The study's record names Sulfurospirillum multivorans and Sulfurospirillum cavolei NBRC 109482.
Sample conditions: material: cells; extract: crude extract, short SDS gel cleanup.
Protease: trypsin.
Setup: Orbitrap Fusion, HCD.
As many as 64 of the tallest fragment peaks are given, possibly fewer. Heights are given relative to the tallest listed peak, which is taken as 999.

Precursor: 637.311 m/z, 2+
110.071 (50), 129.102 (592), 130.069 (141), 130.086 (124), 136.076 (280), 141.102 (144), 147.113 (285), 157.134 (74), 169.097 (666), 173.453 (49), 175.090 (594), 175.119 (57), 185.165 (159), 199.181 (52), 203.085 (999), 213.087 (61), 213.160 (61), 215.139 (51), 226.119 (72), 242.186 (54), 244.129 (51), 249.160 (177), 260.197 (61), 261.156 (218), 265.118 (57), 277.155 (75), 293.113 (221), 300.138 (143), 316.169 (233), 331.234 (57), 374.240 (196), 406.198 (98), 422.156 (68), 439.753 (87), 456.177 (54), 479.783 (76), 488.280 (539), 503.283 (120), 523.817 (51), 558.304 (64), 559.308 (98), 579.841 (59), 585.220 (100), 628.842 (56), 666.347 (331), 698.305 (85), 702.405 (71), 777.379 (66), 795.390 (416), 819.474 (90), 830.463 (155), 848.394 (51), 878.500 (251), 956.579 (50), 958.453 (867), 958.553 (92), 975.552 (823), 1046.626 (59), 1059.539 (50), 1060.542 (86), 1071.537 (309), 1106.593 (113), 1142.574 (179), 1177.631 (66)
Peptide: MAIYEYELNK
How sure: almost certain
Chemical formula: C58H88N12O18S
Theoretical neutral mass: 1272.6060 Da
Cleavages seen: 9 of 9
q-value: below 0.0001
Measured neutral mass: 1272.607 Da
Interpreted peaks:
* 129.102 = y1-H2O
* 130.086 = y1-NH3
* 136.076 = imm Y
* 147.113 = y1
* 175.090 = a2
* 203.085 = b2
* 244.129 = y2-NH3
* 249.160 = int IY-CO
* 261.156 = y2
* 265.118 = int YE-CO
* 277.155 = int IY
* 293.113 = int YE
* 316.169 = b3
* 374.240 = y3
* 406.198 = int IYE
* 422.156 = int EYE
* 456.177 = int YEY
* 503.283 = y4
* 585.220 = int YEYE
* 666.347 = y5
* 777.379 = y6-H2O
* 795.390 = y6
* 958.453 = y7
* 1071.537 = y8
* 1142.574 = y9